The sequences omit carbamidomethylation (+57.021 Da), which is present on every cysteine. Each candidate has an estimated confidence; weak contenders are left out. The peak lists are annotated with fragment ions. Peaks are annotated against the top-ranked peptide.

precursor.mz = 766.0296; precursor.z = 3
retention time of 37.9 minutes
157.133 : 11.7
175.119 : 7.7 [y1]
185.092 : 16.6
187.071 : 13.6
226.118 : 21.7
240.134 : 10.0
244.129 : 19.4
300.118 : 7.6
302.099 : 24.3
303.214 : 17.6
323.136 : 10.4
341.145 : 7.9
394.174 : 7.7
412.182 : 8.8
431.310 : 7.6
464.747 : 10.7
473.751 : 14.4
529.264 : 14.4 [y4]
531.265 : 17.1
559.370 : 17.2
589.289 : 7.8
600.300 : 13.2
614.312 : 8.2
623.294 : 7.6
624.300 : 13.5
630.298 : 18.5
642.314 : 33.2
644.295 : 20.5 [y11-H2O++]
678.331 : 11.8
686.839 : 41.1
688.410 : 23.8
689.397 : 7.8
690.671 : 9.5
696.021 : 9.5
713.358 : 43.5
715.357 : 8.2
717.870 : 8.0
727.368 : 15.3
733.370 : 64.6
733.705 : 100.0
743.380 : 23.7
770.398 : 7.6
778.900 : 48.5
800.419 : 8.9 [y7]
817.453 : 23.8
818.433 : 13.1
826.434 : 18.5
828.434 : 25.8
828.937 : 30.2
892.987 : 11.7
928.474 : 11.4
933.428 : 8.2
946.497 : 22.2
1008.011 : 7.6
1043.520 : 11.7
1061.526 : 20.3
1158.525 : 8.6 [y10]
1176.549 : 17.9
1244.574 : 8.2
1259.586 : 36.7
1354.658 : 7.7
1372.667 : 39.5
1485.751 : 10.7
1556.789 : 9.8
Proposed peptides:
1) MVGTVIMMKM[Oxidation]NEDGLTPEQR [outside chance, 30%]
2) MVGTVIMM[Oxidation]KMNEDGLTPEQR [outside chance, 15%]
3) MVGTVIM[Oxidation]MKMNEDGLTPEQR [outside chance, 10%]
Too few site-determining ions to place the modification firmly.
Measured neutral mass: 2295.067 Da

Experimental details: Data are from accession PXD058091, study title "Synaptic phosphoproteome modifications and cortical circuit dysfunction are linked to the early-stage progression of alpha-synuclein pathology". The biological material was derived from Mus musculus. Protease used: trypsin. Fragmentation was carried out by HCD, with Orbitrap Fusion Lumos as the instrument.